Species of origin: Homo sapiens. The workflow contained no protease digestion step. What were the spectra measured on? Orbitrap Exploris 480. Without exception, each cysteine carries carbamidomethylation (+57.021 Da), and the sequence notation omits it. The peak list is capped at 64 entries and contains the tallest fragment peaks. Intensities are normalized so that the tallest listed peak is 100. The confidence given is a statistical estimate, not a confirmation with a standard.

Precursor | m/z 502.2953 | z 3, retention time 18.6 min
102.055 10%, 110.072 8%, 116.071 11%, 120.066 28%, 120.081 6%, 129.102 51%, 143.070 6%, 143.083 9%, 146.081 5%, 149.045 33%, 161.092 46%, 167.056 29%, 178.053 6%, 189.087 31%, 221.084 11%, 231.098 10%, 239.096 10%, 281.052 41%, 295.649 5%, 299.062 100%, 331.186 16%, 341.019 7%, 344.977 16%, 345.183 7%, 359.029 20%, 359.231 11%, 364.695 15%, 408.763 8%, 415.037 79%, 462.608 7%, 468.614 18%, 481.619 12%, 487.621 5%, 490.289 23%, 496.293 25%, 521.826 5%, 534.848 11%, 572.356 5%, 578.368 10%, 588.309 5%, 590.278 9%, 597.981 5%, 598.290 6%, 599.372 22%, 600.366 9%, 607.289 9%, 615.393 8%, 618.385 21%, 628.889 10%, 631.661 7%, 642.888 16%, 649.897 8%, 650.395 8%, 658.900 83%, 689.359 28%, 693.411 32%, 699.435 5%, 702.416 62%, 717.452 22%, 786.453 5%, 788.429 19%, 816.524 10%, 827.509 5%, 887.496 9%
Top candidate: TSSSRAVVVKKIET
Match confidence: 99%
Alternatives: none close
Theoretical neutral mass: 1503.8621 Da
Precursor error: +1.3 ppm
Share of listed intensity explained: 46%
Backbone bonds with an ion: 9 of 13
From protein: Keratin, type II cytoskeletal 8 (KRT8, P05787)
Residues: 455-468
Organism: Homo sapiens
Observed mass: 1503.864 Da
Marked peaks:
102.055	y1-H2O
120.066	y1
161.092	a2
189.087	b2
231.098	y2-H2O
295.649	b6++
345.183	b7++
359.231	y6++
408.763	y7++
468.614	y13+++
490.289	y4
496.293	prec-H2O+++
618.385	y5
628.889	b12++
649.897	y12-H2O++
650.395	y12-H2O++ isotope
658.900	y12++
689.359	b7
693.411	b13++
699.435	y6-H2O
702.416	y13++
717.452	y6
788.429	b8
816.524	y7
887.496	b9